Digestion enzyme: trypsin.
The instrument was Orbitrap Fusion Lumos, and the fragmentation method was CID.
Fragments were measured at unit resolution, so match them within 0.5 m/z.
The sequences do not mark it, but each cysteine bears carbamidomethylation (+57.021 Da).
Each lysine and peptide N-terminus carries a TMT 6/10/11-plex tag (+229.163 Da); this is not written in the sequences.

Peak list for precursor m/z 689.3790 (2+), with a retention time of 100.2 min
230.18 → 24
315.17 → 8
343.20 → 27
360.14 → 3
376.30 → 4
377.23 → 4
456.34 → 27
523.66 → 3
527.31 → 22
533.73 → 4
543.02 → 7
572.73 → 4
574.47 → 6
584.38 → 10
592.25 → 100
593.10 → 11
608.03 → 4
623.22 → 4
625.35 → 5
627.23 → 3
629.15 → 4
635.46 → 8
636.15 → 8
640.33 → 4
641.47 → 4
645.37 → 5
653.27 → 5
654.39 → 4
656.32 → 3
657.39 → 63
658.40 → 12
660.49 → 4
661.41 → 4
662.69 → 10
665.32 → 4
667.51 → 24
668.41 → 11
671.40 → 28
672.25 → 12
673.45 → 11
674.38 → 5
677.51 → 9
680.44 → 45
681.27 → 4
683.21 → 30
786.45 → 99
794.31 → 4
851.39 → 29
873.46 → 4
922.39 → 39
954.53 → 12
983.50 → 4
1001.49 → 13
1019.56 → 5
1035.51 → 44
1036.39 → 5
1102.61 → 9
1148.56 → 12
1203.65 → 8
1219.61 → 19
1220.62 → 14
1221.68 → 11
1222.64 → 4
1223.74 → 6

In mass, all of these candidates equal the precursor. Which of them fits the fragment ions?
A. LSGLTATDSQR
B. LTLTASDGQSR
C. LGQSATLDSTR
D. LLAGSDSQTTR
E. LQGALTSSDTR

Candidate D.

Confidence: 99%
Assignments: 592.25 [y_5]; 786.45 [b_6]; 680.44 [p-H2O 2+]; 1035.51 [y_10]; 922.39 [y_9]; 851.39 [y_8]; 671.40 [b_5]; 456.34 [b_2]; 343.20 [b_1]; 527.31 [b_3]; 1001.49 [b_8]; 672.25 [b_5 isotope]; 593.10 [y_5 isotope]; 584.38 [b_4]; 1102.61 [b_9]; 1203.65 [b_10]; 315.17 [a_1]; 1036.39 [y_10 isotope]; 873.46 [b_7]; 794.31 [y_7]; 377.23 [y_3]; 983.50 [b_8-H2O]; 360.14 [y_3-NH3]